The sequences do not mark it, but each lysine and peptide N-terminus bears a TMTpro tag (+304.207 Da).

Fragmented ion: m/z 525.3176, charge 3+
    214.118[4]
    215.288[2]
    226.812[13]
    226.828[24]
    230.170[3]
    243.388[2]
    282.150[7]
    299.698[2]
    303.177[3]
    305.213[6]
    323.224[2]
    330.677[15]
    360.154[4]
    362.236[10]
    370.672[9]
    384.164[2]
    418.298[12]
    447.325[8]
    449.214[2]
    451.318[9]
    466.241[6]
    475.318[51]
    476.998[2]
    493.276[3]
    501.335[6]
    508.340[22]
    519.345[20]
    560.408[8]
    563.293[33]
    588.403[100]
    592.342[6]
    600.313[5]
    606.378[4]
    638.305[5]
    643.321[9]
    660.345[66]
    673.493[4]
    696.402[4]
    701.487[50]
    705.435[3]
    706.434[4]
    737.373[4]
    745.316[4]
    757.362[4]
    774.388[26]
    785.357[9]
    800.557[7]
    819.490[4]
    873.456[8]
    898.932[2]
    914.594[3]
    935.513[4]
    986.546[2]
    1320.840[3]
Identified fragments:
- 214.118: int(VN)
- 282.150: y5(2+)
- 303.177: y3
- 305.213: whole tag
- 330.677: y6(2+)
- 362.236: b1
- 447.325: a2
- 449.214: y4-NH3
- 466.241: y4
- 475.318: b2
- 560.408: a3
- 563.293: y5
- 588.403: b3
- 643.321: y6-NH3
- 660.345: y6
- 673.493: a4
- 701.487: b4
- 757.362: y7-NH3
- 774.388: y7
- 800.557: b5
- 873.456: y8
- 914.594: b6
- 986.546: y9
Peptide matches:
#1 GLIIVNPPYGAR | high, 99%
Formula: C67[13C]7H121N17[15N]2O18
Theoretical neutral mass: 1572.9313 Da
Mass error: -0.2 ppm
Intensity explained: 69%
Taxon: Bdellovibrio bacteriovorus
Observed mass: 1572.931 Da

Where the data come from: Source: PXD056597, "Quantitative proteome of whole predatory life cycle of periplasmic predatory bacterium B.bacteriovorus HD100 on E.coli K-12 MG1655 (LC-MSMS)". Sample organism: Bdellovibrio bacteriovorus HD100. Sample details: strain: HD100 and K-12 MG1655; material: cell pellet; genotype: wild type; medium: Ca/HEPES buffer. Proteolysis: trypsin. Source instrument: Orbitrap Fusion Lumos.